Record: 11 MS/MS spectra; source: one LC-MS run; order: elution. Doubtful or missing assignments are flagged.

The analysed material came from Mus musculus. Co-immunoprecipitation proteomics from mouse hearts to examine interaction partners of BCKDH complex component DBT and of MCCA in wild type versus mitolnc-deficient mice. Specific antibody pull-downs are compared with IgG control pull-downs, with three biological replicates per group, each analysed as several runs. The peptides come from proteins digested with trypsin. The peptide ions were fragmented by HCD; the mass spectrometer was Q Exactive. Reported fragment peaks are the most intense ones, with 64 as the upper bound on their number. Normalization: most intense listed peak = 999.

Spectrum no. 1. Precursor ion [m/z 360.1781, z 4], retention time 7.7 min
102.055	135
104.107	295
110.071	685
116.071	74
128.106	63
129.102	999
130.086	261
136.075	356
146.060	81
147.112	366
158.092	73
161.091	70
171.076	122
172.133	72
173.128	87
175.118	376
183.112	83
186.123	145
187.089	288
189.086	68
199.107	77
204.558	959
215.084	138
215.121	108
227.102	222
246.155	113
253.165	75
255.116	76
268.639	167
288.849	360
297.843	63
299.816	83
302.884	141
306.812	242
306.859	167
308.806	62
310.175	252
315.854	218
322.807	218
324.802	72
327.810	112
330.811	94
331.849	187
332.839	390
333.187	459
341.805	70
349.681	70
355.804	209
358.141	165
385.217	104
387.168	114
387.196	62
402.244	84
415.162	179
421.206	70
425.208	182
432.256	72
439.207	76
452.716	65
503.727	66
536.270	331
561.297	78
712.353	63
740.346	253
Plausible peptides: {"LRDW(diox)HHEVSAR": "85%"}
Fragment annotation:
175.118 → y1 +R
246.155 → y2 +A
333.187 → y3 +S
432.256 → y4 +V
561.297 → y5 +E
349.681 → y6++ +H
385.217 → b3 +LRD
740.346 → b5 +W(diox)H
439.207 → b6++ +H
503.727 → b7++ +E
158.092 → y1-NH3
253.165 → b2-NH3
712.353 → a5
102.055 → imm. E
110.071 → imm. H

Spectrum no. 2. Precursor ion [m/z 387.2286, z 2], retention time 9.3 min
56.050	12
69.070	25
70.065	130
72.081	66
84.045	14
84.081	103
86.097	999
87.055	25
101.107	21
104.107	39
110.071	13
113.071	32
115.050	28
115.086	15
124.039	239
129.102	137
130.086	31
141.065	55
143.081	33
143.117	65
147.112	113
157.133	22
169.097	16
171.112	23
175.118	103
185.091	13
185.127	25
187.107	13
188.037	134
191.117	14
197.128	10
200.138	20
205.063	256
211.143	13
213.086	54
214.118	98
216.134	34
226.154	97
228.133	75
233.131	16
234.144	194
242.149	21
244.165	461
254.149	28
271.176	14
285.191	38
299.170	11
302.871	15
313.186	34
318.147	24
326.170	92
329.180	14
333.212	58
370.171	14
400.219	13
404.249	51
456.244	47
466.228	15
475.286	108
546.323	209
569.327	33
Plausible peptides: {"GGIAAAVSK": "99%"}
Fragment annotation:
147.112 → y1 +K
234.144 → y2 +S
333.212 → y3 +V
404.249 → y4 +A
475.286 → y5 +A
546.323 → y6 +A
115.050 → b2 +GG
228.133 → b3 +I
299.170 → b4 +A
129.102 → y1-H2O
130.086 → y1-NH3
216.134 → y2-H2O
87.055 → a2
200.138 → a3
271.176 → a4
115.086 → internal AA-CO
143.081 → internal AA
143.117 → internal GI-CO
157.133 → internal IA-CO
169.097 → internal VS-H2O
171.112 → internal GI
185.127 → internal IA
187.107 → internal VS
214.118 → internal AAA
242.149 → internal GIA
313.186 → internal GIAA
329.180 → internal AAVS
72.081 → imm. V
84.081 → imm. K-NH3
86.097 → imm. L/I
101.107 → imm. K

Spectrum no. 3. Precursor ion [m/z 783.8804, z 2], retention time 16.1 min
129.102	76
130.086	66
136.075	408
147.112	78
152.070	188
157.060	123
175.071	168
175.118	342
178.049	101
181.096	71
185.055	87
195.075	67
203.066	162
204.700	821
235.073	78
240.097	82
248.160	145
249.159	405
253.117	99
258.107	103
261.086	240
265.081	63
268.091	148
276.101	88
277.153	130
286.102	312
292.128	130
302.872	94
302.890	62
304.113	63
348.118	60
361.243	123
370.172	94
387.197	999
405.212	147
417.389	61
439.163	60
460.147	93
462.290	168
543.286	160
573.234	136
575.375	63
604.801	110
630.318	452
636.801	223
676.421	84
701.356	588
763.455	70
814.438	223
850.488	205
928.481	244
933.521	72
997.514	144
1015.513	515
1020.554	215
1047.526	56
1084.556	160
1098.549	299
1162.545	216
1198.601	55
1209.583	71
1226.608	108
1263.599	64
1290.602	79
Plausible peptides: {"IYQM(ox)SNLASGVPDR": "50%", "LYQM(ox)SNLASGVPDR": "50%"}
The I/L forms fit the peaks equally well.
Fragment annotation (top candidate):
175.118 → y1 +R
387.197 → y3 +PD
543.286 → y5 +GV
630.318 → y6 +S
701.356 → y7 +A
814.438 → y8 +L
928.481 → y9 +N
1015.513 → y10 +S
1162.545 → y11 +M(ox)
1290.602 → y12 +Q
277.153 → b2 +IY
405.212 → b3 +Q
370.172 → y3-NH3
1098.549 → y11-CH4SO
1226.608 → y12-CH4SO
636.801 → y12-H2O++
249.159 → a2
235.073 → internal M(ox)S
276.101 → internal QM(ox)
292.128 → internal YQ
439.163 → internal YQM(ox)
136.075 → imm. Y

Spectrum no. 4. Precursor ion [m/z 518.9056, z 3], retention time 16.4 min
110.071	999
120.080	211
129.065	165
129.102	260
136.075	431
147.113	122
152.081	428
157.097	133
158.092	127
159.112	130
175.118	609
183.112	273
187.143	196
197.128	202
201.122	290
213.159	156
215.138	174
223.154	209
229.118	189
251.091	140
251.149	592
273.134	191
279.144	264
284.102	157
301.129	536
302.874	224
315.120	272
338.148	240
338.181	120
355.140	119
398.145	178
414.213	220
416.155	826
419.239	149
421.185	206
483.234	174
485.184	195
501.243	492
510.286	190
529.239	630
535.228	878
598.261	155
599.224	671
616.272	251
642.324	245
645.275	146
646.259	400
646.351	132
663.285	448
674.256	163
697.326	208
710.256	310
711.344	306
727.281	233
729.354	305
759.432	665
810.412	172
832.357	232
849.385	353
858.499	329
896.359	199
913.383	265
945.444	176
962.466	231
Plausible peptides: {"LDYHISVQNM(ox)M(diox)R": "90%"}
Fragment annotation:
175.118 → y1 +R
338.148 → y2 +M(diox)
485.184 → y3 +M(ox)
599.224 → y4 +N
727.281 → y5 +Q
913.383 → y7 +SV
229.118 → b2 +LD
529.239 → b4 +YH
642.324 → b5 +I
729.354 → b6 +S
158.092 → y1-NH3
421.185 → y3-CH4SO
535.228 → y4-CH4SO
663.285 → y5-CH4SO
710.256 → y5-NH3
849.385 → y7-CH4SO
896.359 → y7-NH3
962.466 → y8-CH4SO
711.344 → b6-H2O
810.412 → b7-H2O
201.122 → a2
501.243 → a4
338.181 → internal HIS
414.213 → internal YHI
416.155 → internal DYH
110.071 → imm. H
136.075 → imm. Y

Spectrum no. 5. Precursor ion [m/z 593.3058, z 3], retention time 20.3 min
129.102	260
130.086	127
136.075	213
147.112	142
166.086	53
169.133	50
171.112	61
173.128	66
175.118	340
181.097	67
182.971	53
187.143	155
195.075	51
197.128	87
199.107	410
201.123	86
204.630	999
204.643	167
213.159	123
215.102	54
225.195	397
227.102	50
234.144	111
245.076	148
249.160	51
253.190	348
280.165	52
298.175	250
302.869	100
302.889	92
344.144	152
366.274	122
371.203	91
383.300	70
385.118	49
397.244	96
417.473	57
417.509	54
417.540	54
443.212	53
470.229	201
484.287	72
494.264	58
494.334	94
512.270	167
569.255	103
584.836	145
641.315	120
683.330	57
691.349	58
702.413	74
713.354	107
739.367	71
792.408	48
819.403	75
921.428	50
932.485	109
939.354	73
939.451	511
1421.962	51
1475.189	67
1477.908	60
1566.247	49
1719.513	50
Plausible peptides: {"(ac)-VGVVDEVVPEDQVHSK": "90%"}
Fragment annotation:
147.112 → y1 +K
234.144 → y2 +S
371.203 → y3 +H
713.354 → y6 +DQV
939.451 → y8 +PE
470.229 → y8++
199.107 → b2 +(ac)-VG
298.175 → b3 +V
397.244 → b4 +V
512.270 → b5 +D
641.315 → b6 +E
129.102 → y1-H2O
130.086 → y1-NH3
181.097 → b2-H2O
280.165 → b3-H2O
494.264 → b5-H2O
171.112 → a2
344.144 → internal VDE
443.212 → internal VVDE
569.255 → internal PEDQV

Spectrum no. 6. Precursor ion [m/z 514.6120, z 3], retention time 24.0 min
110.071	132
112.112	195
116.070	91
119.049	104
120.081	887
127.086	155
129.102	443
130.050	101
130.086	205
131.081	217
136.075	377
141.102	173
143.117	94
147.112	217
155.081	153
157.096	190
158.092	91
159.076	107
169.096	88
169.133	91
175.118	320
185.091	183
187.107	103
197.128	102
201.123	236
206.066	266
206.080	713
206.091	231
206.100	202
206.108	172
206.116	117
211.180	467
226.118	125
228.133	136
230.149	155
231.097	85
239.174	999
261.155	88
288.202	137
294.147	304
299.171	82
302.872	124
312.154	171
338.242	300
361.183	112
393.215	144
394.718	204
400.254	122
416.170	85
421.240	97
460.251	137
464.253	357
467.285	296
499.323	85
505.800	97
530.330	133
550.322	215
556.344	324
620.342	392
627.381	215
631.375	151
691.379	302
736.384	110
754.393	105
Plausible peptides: {"(+26)-VLVETEGPAGVAVM(ox)K": "85%"}
Fragment annotation:
147.112 → y1 +K
294.147 → y2 +M(ox)
393.215 → y3 +V
464.253 → y4 +A
620.342 → y6 +GV
691.379 → y7 +A
394.718 → y8++ +P
239.174 → b2 +(+26)-VL
338.242 → b3 +V
467.285 → b4 +E
754.393 → b7 +TEG
129.102 → y1-H2O
130.086 → y1-NH3
230.149 → y2-CH4SO
400.254 → y4-CH4SO
499.323 → y5-CH4SO
556.344 → y6-CH4SO
627.381 → y7-CH4SO
550.322 → b5-H2O
736.384 → b7-H2O
211.180 → a2
226.118 → internal GPA
228.133 → internal AGV
299.171 → internal AGVA

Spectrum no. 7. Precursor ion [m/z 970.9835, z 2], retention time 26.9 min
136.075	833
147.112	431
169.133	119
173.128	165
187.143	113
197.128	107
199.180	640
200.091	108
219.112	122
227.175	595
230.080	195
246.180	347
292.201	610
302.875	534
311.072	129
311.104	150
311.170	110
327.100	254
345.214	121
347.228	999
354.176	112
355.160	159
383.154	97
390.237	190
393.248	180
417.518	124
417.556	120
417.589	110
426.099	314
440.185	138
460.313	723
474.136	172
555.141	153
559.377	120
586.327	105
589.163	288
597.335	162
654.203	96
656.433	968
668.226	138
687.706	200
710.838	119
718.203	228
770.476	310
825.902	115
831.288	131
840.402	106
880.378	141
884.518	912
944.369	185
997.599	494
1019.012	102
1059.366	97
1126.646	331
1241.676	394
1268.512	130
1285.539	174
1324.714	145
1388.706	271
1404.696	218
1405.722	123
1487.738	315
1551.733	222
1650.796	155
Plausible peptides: {"ILYM(diox)M(ox)DEINNPVLTVK": "90%"}
Fragment annotation:
147.112 → y1 +K
246.180 → y2 +V
347.228 → y3 +T
460.313 → y4 +L
559.377 → y5 +V
656.433 → y6 +P
770.476 → y7 +N
884.518 → y8 +N
997.599 → y9 +I
1126.646 → y10 +E
1241.676 → y11 +D
1388.706 → y12 +M(ox)
1551.733 → y13 +M(diox)
227.175 → b2 +IL
390.237 → b3 +Y
944.369 → b7
1285.539 → b10 +INN
1324.714 → y12-CH4SO
1487.738 → y13-CH4SO
1650.796 → y14-CH4SO
880.378 → b7-CH4SO
1268.512 → b10-NH3
199.180 → a2
169.133 → internal PV-CO
197.128 → internal PV
311.072 → internal M(diox)M(ox)
311.170 → internal NPV
327.100 → internal YM(diox)
426.099 → internal M(diox)M(ox)D
440.185 → internal LYM(diox)
474.136 → internal YM(diox)M(ox)
555.141 → internal M(diox)M(ox)DE
589.163 → internal YM(diox)M(ox)D
136.075 → imm. Y

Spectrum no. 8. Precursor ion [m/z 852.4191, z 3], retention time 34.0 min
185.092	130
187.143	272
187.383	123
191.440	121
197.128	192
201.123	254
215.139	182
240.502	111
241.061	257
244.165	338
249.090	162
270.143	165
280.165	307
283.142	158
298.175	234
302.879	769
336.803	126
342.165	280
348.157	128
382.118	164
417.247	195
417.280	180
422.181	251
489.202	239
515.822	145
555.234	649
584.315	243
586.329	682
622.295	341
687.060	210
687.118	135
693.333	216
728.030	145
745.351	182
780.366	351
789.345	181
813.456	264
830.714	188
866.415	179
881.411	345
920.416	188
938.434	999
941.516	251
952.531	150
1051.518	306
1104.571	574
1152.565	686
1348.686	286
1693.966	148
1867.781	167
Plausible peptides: {"DIVMTQAVFSN(deam)PVTLGTSASISC(cam)R": "60%", "DIVMTQ(deam)AVFSNPVTLGTSASISC(cam)R": "25%"}
Fragment annotation (top candidate):
422.181 → y3 +SC(cam)R
622.295 → y5 +SI
693.333 → y6 +A
780.366 → y7 +S
881.411 → y8 +T
938.434 → y9 +G
1051.518 → y10 +L
1152.565 → y11 +T
1348.686 → y13 +PV
920.416 → y9-H2O
201.123 → a2
280.165 → internal PVT-H2O
298.175 → internal PVT

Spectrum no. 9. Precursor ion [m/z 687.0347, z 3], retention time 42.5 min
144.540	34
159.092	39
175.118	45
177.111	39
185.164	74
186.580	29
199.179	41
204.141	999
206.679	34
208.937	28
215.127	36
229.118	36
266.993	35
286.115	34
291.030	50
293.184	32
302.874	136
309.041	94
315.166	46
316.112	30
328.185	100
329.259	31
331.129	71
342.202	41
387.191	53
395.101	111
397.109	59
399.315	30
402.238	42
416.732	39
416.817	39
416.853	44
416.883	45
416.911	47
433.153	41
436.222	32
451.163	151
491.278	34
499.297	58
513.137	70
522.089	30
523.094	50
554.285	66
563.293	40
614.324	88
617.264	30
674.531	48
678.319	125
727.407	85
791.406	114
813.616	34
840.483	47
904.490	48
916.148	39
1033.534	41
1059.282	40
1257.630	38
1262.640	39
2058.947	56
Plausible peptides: {"LVDLLGWTQELLDLM(ox)QR": "98%"}
Fragment annotation:
175.118 → y1 +R
563.293 → y4 +LM(ox)Q
678.319 → y5 +D
791.406 → y6 +L
904.490 → y7 +L
1033.534 → y8 +E
1262.640 → y10 +TQ
328.185 → b3 +LVD
499.297 → y4-CH4SO
614.324 → y5-CH4SO
727.407 → y6-CH4SO
185.164 → a2
159.092 → imm. W

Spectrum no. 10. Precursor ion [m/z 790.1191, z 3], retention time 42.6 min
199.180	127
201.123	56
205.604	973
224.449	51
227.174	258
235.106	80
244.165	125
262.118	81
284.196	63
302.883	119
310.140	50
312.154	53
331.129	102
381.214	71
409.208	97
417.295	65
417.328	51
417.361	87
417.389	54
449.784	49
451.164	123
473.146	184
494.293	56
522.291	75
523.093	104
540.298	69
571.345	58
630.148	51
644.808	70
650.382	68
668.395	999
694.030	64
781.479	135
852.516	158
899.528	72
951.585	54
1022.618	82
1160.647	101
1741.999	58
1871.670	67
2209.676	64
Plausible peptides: {"ILVAGGFAGIFNWAVAIPPDVLK": "90%"}
Fragment annotation:
571.345 → y5
668.395 → y6 +P
781.479 → y7 +I
852.516 → y8 +A
951.585 → y9 +V
1022.618 → y10 +A
227.174 → b2 +IL
899.528 → b10
1160.647 → b12 +FN
650.382 → y6-H2O
199.180 → a2
262.118 → internal GGF
284.196 → internal LVA
310.140 → internal PPD
312.154 → internal PDV
409.208 → internal PPDV
522.291 → internal PPDVL

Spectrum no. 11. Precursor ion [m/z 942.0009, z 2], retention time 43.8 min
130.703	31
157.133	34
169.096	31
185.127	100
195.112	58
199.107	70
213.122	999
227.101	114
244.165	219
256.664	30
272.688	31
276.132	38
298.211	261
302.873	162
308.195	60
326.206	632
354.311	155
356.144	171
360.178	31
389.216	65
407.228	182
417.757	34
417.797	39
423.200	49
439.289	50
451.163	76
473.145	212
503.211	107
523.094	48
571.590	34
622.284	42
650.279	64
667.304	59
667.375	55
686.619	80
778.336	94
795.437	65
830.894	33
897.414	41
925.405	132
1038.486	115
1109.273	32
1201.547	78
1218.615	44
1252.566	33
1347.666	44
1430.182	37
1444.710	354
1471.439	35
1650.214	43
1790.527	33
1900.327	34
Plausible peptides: {"(ac)-LGLIPEEFFQFLYPK": "85%"}
Fragment annotation:
244.165 → y2 +PK
407.228 → y3 +Y
667.375 → y5 +FL
795.437 → y6 +Q
1218.615 → y9 +EFF
1347.666 → y10 +E
1444.710 → y11 +P
213.122 → b2 +(ac)-LG
326.206 → b3 +L
439.289 → b4 +I
389.216 → y3-H2O
195.112 → b2-H2O
308.195 → b3-H2O
185.127 → a2
298.211 → a3
199.107 → internal PE-CO
227.101 → internal PE
276.132 → internal FQ
356.144 → internal PEE
423.200 → internal FFQ
503.211 → internal PEEF
650.279 → internal PEEFF
778.336 → internal PEEFFQ